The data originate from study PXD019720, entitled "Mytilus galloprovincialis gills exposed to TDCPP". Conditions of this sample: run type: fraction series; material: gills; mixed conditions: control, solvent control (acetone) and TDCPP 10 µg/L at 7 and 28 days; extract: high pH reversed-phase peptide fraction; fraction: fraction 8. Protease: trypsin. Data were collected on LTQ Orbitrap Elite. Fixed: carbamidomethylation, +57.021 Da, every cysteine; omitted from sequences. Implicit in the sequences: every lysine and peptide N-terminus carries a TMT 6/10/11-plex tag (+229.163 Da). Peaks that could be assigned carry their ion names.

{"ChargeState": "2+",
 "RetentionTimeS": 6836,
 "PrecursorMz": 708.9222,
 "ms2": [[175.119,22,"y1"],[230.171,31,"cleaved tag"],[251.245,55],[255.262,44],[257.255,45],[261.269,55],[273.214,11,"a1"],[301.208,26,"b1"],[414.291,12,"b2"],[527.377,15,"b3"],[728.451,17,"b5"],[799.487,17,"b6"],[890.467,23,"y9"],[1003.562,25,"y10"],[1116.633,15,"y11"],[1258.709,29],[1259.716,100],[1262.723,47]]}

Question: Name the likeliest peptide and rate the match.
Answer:
1) ALISNAATSALR (confidence 99%)

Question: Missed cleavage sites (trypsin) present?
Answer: Zero missed sites.

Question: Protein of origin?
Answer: Transmembrane protein 33 (MGAL_10B024572, A0A8B6FNW3), residues 80 to 91.

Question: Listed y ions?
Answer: y1, y9, y10 and y11.

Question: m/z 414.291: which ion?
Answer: The ion at m/z 414.291 is b2, corresponding to the first 2 residues (AL), charge 1+.